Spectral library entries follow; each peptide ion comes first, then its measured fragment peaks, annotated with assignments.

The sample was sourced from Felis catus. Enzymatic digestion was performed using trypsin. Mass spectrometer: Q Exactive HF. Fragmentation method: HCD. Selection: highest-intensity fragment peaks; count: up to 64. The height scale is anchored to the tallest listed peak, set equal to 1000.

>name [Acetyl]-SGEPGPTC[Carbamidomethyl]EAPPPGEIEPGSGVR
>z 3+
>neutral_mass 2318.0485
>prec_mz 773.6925
# ProductMz,norm. int.,assignment
167.12,42,int(PP-CO)
169.06,274,b_2-H2O
170.05,202,
175.12,111,y_1
181.10,48,
187.07,677,b_2
195.11,88,int(PP)
208.85,48,
238.12,50,
252.13,52,int(PGP)
284.13,154,int(GEP)
286.66,112,y_6++
288.12,82,a_3
290.08,62,int(C[Carbamidomethyl]E)
298.11,45,b_3-H2O
316.11,141,b_3
321.63,40,
331.21,40,y_3
335.17,172,
353.18,151,int(PGPT)
357.15,61,
359.14,45,int(PTC[Carbamidomethyl])
361.12,86,int(C[Carbamidomethyl]EA)
370.21,108,
381.18,104,int(EPGP)
397.21,42,int(PGEI)
405.68,80,
475.26,77,y_5
478.23,125,int(PPPGE)
488.18,53,int(PTC[Carbamidomethyl]E)
495.20,58,
505.24,45,
513.22,96,int(PGPTC[Carbamidomethyl])
533.23,62,
549.28,202,y_11++
551.25,45,
555.29,73,y_6-NH3
559.22,81,int(PTC[Carbamidomethyl]EA)
572.32,1000,y_6
591.31,51,int(PPPGEI)
596.25,41,
597.81,831,y_12++
614.26,48,
623.31,51,int(PPGEIE)
642.26,261,int(PGPTC[Carbamidomethyl]E)
646.34,385,y_13++
685.30,149,
695.28,135,
701.36,230,y_7
713.29,695,
715.29,51,
720.36,69,
782.35,55,
810.35,134,
814.44,188,y_8
943.48,64,y_9
1000.51,173,y_10
1002.48,62,y_20++
1097.56,597,y_11
1190.52,106,
1194.62,314,y_12
1291.67,530,y_13
1293.66,86,
1362.70,59,y_14
//
How sure: almost certain, 99%

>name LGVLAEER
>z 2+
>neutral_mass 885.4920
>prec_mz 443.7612
# ProductMz,norm. int.,assignment
70.07,48,
72.08,262,imm V
84.05,68,imm E-H2O
84.08,70,
86.10,1000,imm L/I
87.06,67,
88.04,29,
102.06,39,imm E
120.08,111,
129.07,27,
129.10,122,
130.09,66,
136.08,101,
141.07,27,
143.12,31,a_2
147.11,153,
155.12,20,
157.13,203,int(LA-CO)
158.09,26,y_1-NH3
171.11,60,b_2
175.12,167,y_1
183.11,33,
185.13,96,int(LA)
185.16,34,
197.13,192,
200.14,135,
201.12,22,
207.11,47,
215.14,89,
217.08,25,
218.15,157,
221.13,22,
225.12,39,
225.16,20,
228.13,26,
235.11,22,
250.12,41,
269.13,27,
270.18,42,b_3
278.12,28,
283.15,21,
287.13,30,y_2-NH3
293.11,19,
304.16,91,y_2
311.14,18,
330.17,40,
331.24,22,
339.17,47,
365.22,60,
425.18,20,
433.20,22,y_3
450.20,23,
467.23,48,
504.24,112,y_4
529.28,25,
614.29,21,
617.33,117,y_5
626.30,20,
643.33,25,
660.40,27,
701.32,109,
716.40,19,y_6
772.37,38,
773.41,77,y_7
//
How sure: highly likely, 90%